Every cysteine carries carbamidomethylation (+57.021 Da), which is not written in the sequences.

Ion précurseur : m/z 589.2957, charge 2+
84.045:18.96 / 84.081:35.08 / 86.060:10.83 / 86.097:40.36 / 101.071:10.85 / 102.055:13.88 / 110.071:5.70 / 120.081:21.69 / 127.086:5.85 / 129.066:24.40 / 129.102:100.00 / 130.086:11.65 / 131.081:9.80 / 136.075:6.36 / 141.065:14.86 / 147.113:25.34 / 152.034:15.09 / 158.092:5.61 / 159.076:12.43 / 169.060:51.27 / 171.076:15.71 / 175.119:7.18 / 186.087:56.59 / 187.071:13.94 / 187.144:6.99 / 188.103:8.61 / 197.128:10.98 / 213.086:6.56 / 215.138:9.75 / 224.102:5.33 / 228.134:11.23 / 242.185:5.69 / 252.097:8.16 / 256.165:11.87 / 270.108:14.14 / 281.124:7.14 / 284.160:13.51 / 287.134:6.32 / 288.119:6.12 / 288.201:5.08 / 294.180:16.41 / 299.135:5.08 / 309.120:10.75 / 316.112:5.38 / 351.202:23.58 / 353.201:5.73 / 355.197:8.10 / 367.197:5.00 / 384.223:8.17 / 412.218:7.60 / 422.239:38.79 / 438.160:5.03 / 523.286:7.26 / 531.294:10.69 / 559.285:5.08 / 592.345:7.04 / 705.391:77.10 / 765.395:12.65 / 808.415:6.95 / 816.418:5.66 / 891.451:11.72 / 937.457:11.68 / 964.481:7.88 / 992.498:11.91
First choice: GQTGEP(+15.99)GIAGFK, good, 90%
PTMs: oxidation on P6
Calculated monoisotopic mass: 1176.5775 Da
Error: -0.6 ppm
Source protein: Collagen alpha-1(II) chain (COL2A1, P02458)
Organism: Homo sapiens
Measured neutral mass: 1176.577 Da
What each peak is: 84.045 imm E-H2O, 84.081 imm K-NH3, 86.097 imm L/I, 101.071 imm Q, 102.055 imm E, 120.081 imm F, 129.066 internal AG, 129.102 y1-H2O+, 130.086 y1-NH3+, 131.081 internal TG-CO, 141.065 internal TG-H2O, 147.113 y1+, 158.092 a2+, 159.076 internal TG, 169.060 b2-NH3+, 171.076 internal P(+15.99)G, 186.087 b2+, 187.071 internal GE, 270.108 b3-NH3+, 284.160 internal P(+15.99)GI, 287.134 b3+, 288.119 internal TGE, 294.180 y2+, 351.202 y3+, 353.201 y7++, 355.197 internal P(+15.99)GIA, 412.218 internal P(+15.99)GIAG, 422.239 y4+, 559.285 internal P(+15.99)GIAGF, 592.345 y6+, 705.391 y7+, 816.418 y8-H2O+, 891.451 y9+, 992.498 y10+

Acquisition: The sample material stems from Homo sapiens. The enzyme used for digestion was trypsin. For these measurements the instrument was Q Exactive and fragmentation was done by HCD.